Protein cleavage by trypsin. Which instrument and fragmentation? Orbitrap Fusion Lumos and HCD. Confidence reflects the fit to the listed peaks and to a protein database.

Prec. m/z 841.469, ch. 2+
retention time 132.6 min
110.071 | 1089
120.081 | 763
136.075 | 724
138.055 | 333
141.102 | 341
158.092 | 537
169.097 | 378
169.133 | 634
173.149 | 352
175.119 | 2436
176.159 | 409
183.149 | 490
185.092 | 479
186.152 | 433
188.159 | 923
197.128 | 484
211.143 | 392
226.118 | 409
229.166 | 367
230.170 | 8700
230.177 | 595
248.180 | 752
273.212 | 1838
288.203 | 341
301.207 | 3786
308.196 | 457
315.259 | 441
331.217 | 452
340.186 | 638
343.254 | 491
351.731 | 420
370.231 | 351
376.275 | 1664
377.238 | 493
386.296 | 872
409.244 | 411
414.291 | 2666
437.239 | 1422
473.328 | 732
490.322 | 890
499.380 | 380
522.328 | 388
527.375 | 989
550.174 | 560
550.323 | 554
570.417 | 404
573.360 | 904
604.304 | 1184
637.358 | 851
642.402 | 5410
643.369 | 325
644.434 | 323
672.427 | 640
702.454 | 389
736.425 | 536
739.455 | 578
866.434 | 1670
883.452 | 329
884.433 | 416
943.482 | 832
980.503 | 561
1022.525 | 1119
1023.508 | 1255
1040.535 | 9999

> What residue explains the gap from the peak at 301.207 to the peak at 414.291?
A gap of 113.084 fits leucine or isoleucine (L/I), residue mass 113.084.

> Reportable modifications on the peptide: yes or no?
Yes, this peptide has a TMT 6/10/11-plex tag on the N-terminus.

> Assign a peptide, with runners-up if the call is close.
1. (tmt)-ALLDPPLELNSDR, probability 99%

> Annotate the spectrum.
158.092 (y(1)-NH3), 175.119 (y(1)), 183.149 (internal-PL-CO), 211.143 (internal-PL), 230.170 (tag ion), 273.212 (a(1)), 301.207 (b(1)), 308.196 (internal-PPL), 340.186 (internal-PLE), 386.296 (a(2)), 414.291 (b(2)), 437.239 (internal-PPLE), 499.380 (a(3)), 527.375 (b(3)), 550.323 (internal-PPLEL), 604.304 (y(5)), 642.402 (b(4)), 739.455 (b(5)), 943.482 (y(8)), 1022.525 (y(9)-H2O), 1023.508 (y(9)-NH3), 1040.535 (y(9))

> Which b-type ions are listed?
b1, b2, b3, b4 and b5.

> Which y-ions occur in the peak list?
y1, y5, y8 and y9.

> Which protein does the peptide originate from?
SH3 domain-binding protein 4 (A0A8D0T1X8), residues 411 to 423 (not unique: other genes encoding it, 15).